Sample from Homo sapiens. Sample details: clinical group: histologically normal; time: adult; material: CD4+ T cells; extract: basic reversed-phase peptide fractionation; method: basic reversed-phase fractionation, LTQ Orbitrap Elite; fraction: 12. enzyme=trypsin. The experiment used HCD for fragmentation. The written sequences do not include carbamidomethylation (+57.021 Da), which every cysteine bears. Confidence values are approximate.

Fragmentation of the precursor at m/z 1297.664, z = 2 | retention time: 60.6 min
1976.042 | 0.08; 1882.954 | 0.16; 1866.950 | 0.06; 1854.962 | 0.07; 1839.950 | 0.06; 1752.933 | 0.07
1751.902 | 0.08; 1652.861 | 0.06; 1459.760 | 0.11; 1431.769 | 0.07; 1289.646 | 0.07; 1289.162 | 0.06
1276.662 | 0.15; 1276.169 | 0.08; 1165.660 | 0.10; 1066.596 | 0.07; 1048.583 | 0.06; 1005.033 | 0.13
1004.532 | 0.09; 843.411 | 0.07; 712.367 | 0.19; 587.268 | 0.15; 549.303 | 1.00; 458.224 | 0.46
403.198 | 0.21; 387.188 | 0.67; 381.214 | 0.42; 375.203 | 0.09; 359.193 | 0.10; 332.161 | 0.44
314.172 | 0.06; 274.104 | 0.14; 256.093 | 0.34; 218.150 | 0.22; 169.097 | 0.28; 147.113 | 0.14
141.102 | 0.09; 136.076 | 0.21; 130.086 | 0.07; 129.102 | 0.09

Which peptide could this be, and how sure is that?
[Carbamyl]-TELAEPIAIRPTSETVMYPAYAK, 99%

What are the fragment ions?
y5 (549.303), b3 (387.188), b4 (458.224), internal-YPA (332.161), y3 (381.214), b2-H2O (256.093), internal-PA (169.097), y2 (218.150), imm Y (136.076), internal-PAYA (403.198), y6 (712.367), b17 (1882.954), b5 (587.268), y1 (147.113), b2 (274.104), y18²⁺+i (1005.033), a3 (359.193), y1-H2O (129.102), y18²⁺ (1004.532), internal-PA-CO (141.102), a17 (1854.962), y1-NH3 (130.086), y7 (843.411), internal-ELA (314.172), b15 (1652.861)

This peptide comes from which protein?
Bifunctional glutamate/proline--tRNA ligase (EPRS1, P07814), residues 1110 to 1132.

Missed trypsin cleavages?
There are none.

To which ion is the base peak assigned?
mz=549.303; ion=y5; description=the last 5 residues (PAYAK), charge 1+